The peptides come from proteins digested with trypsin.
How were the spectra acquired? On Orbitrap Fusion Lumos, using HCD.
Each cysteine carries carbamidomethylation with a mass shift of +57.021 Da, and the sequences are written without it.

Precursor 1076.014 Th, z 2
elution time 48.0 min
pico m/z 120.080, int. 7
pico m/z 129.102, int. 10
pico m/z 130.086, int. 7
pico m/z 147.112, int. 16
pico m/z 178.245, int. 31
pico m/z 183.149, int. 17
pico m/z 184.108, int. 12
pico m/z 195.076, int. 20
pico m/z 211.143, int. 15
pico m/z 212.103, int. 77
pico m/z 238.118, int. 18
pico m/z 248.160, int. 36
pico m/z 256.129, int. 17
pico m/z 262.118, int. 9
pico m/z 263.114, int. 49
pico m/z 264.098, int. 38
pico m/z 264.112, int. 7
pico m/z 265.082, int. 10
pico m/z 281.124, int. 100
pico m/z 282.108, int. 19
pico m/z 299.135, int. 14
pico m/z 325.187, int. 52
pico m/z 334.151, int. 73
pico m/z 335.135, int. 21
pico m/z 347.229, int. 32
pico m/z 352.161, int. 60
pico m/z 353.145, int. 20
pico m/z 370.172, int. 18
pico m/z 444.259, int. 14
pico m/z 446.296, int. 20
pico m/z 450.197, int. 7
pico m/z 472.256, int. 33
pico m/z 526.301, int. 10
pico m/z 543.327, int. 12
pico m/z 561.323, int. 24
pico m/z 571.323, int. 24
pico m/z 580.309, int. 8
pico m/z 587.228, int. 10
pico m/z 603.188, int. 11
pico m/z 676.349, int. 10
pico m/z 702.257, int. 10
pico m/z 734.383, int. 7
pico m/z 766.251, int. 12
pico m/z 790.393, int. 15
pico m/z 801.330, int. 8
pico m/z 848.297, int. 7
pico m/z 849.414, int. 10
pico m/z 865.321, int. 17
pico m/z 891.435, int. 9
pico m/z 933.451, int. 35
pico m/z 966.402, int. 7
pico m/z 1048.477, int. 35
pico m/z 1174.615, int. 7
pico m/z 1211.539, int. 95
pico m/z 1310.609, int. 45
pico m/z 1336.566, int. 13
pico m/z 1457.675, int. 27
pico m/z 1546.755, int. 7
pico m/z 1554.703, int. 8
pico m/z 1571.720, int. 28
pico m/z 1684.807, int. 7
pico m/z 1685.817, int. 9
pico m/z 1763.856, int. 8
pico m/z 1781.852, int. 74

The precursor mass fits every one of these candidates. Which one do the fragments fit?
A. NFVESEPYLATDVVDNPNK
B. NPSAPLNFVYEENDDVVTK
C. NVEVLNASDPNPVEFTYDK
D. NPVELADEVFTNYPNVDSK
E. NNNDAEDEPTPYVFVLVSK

B, which is NPSAPLNFVYEENDDVVTK.

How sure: near certain
Assignments: 147.11 (y1), 248.16 (y2), 347.23 (y3), 446.30 (y4), 561.32 (y5), 676.35 (y6), 790.39 (y7), 1048.48 (y9), 1211.54 (y10), 1310.61 (y11), 1457.68 (y12), 1571.72 (y13), 1684.81 (y14), 1781.85 (y15), 891.44 (y15^2+), 212.10 (b2), 299.14 (b3), 370.17 (b4), 580.31 (b6), 129.10 (y1-18), 130.09 (y1-17), 1554.70 (y13-17), 1763.86 (y15-18), 195.08 (b2-17), 281.12 (b3-18), 282.11 (b3-17), 352.16 (b4-18), 353.15 (b4-17), 450.20 (b5-17), 184.11 (a2), 183.15 (PL-28 internal), 211.14 (PL internal), 238.12 (PSA-18 internal), 256.13 (PSA internal), 262.12 (NF internal), 325.19 (PLN internal), 472.26 (PLNF internal), 571.32 (PLNFV internal), 734.38 (PLNFVY internal), 120.08 (immonium F), 1685.82 (y14 13C)